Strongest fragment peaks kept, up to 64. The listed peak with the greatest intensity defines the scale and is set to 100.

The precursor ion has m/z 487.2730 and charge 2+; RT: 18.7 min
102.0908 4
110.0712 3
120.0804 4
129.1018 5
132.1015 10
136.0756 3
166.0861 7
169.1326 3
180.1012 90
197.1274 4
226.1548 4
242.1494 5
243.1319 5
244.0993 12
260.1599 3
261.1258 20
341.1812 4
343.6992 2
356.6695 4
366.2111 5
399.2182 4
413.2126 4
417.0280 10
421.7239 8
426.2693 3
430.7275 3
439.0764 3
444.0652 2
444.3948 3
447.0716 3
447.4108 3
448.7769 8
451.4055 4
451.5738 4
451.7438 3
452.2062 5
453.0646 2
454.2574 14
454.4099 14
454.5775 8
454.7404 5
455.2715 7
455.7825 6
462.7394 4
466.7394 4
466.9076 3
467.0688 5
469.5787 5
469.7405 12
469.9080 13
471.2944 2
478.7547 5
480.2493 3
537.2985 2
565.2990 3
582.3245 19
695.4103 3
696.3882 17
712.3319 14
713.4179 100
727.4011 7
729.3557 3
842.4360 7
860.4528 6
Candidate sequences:
#1 IM[+15.9949]PKDIQL (99%)
Calculated mass: 972.5314 Da | Error: +0.0 ppm | Share of listed intensity explained: 38% | Bond coverage: 4 of 7 | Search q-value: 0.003 | Observed mass: 972.531 Da | Specificity: one end was not made by the enzyme | Stretches of unproven order: P3-I6
Fragment assignments: 132.1015 y1, 197.1274 b2-CH4SO, 242.1494 y2-H2O, 243.1319 y2-NH3, 260.1599 y2, 261.1258 b2, 341.1812 internal-PKD, 413.2126 b7-NH3++, 421.7239 b7++, 430.7275 y7++, 455.2715 prec-CH4SO++, 478.7547 prec-NH3++, 537.2985 b5-CH4SO, 582.3245 internal-PKDIQ, 695.4103 y6-H2O, 713.4179 y6, 842.4360 b7, 860.4528 y7

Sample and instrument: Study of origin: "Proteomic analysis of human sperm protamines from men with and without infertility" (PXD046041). Sample from Homo sapiens. Sample conditions: material: sperm; extract: acid-extracted protamines, gel bands of protamine 1 and 2. Proteins were cut into peptides with chymotrypsin. Instrument used: Orbitrap Fusion Lumos.